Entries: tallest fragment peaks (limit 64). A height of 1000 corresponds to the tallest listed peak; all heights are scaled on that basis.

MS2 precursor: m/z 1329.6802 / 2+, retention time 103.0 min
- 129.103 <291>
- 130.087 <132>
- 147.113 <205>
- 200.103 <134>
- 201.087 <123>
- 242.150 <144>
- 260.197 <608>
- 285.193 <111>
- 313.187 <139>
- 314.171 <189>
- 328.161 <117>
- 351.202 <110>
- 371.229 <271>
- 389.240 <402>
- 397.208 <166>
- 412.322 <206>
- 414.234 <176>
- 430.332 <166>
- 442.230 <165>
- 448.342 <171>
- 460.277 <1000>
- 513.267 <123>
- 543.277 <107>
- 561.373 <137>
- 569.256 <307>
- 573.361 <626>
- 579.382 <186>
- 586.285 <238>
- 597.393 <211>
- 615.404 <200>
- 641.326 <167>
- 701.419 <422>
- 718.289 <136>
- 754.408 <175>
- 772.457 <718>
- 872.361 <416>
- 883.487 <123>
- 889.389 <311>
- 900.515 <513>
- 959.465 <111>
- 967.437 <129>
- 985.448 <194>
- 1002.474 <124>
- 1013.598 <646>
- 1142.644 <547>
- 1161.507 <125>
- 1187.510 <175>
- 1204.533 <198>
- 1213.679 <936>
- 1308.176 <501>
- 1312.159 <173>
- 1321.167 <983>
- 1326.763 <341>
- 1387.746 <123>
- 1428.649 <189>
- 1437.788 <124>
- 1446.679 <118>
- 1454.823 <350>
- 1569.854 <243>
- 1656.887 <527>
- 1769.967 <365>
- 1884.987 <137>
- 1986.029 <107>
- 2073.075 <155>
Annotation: 147.11 is y1 +K, 260.20 is y2 +L, 389.24 is y3 +E, 460.28 is y4 +A, 573.36 is y5 +I, 701.42 is y6 +Q, 772.46 is y7 +A, 900.52 is y8 +Q, 1013.60 is y9 +L, 1142.64 is y10 +E, 1213.68 is y11 +A, 1326.76 is y12 +I, 1454.82 is y13 +Q, 1569.85 is y14 +D, 1656.89 is y15 +S, 1769.97 is y16 +L, 1884.99 is y17 +D, 1986.03 is y18 +T, 2073.08 is y19 +S, 285.19 is b2 +[Carbamyl]-KL, 414.23 is b3 +E, 586.29 is b5 +GD, 889.39 is b8 +STD, 1002.47 is b9 +L, 1204.53 is b11 +SD, 129.10 is y1-H2O, 130.09 is y1-NH3, 371.23 is y3-H2O, 883.49 is y8-NH3, 1437.79 is y13-NH3, 397.21 is b3-NH3, 569.26 is b5-NH3, 872.36 is b8-NH3, 985.45 is b9-NH3, 1187.51 is b11-NH3, 1428.65 is b13-NH3, 1321.17 is prec-NH3++, 200.10 is internal QA, 201.09 is internal AE, 242.15 is internal QI, 313.19 is internal QIA, 314.17 is internal IAE, 328.16 is internal QAQ, 442.23 is internal QIAE
Proposed peptide: [Carbamyl]-KLEGDSTDLSDQIAELQAQIAELK, 99%
PTMs: carbamylation on the N-terminus; Precursor mass error: +2.4 ppm; Protein's organism: Homo sapiens; Neutral mass: 2657.346 Da; Order taken from the database: K1-L2, G4-D5

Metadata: Organism: Homo sapiens. The sample: material: kidney tissue; method: LC-MS/MS, Q Exactive HF. Peptides were produced with trypsin as the protease. MS2 fragmentation method: HCD.